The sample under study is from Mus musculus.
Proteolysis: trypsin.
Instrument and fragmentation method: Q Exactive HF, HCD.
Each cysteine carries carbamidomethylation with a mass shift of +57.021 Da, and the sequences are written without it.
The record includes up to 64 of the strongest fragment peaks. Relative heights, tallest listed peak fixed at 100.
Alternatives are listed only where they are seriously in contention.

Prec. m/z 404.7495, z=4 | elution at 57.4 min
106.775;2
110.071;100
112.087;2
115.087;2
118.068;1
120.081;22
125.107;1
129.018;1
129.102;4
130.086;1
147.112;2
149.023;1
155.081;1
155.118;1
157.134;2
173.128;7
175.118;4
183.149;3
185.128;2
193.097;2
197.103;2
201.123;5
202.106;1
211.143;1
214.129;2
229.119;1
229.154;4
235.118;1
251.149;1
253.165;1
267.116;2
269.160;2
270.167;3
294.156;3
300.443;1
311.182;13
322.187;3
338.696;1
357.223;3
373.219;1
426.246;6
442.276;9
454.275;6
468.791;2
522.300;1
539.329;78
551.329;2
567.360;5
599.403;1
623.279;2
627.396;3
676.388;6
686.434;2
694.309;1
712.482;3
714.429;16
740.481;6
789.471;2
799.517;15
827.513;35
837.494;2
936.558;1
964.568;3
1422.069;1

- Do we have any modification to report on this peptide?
  No, nothing to report.

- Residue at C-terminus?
  Leucine or isoleucine, written L/I.

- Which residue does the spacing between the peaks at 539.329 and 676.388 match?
  The difference is 137.059, which corresponds to histidine (H), residue mass 137.059.

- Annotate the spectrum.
  Imm-H (110.071) | Imm-R-NH3 (112.087) | Imm-F (120.081) | internal PG (155.081) | a2 (173.128) | b2 (201.123) | y2-H2O (211.143) | internal GR (214.129) | y2 (229.154) | internal HP (235.118) | internal LH (251.149) | y5++ (270.167) | internal PGR (311.182) | y6++ (338.696) | internal SLR (357.223) | y4 (442.276) | internal SLRP (454.275) | y5-NH3 (522.300) | y5 (539.329) | b5 (567.360) | y6 (676.388) | y7 (789.471) | a7 (799.517) | b7 (827.513)

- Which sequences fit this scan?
  LSLRPIFLHPGRPL (confident)